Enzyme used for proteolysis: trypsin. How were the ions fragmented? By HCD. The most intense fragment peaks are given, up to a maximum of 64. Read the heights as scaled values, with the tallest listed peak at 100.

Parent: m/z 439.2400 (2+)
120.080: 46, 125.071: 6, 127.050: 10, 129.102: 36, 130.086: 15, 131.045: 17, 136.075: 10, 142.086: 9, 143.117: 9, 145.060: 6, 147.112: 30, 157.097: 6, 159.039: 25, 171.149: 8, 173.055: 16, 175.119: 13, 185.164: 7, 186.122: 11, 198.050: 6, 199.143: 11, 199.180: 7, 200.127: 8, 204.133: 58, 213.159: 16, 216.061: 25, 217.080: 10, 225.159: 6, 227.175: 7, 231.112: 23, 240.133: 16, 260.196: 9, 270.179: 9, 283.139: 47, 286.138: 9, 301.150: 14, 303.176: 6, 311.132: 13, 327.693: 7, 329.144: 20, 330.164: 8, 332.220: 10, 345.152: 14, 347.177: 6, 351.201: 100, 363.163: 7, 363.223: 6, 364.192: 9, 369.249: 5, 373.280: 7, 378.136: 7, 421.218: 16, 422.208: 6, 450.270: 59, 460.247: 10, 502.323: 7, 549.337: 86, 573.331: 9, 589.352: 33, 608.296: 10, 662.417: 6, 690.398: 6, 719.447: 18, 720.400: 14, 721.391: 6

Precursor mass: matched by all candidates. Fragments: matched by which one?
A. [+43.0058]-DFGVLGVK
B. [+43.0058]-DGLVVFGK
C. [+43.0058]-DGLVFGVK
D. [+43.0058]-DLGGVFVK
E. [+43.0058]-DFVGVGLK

Answer: B

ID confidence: confident
Peak annotations: imm(F) = 120.080 | y1-H2O = 129.102 | y1-NH3 = 130.086 | a1 = 131.045 | y1 = 147.112 | b1 = 159.039 | int VV-CO = 171.149 | int LV-CO = 185.164 | y2-H2O = 186.122 | b2-H2O = 198.050 | int VV = 199.143 | y2 = 204.133 | int LV = 213.159 | b2 = 216.061 | int GLV = 270.179 | a3 = 301.150 | b3-H2O = 311.132 | b3 = 329.144 | y3 = 351.201 | int GLVV = 369.249 | y4 = 450.270 | y5 = 549.337 | y6 = 662.417 | y7 = 719.447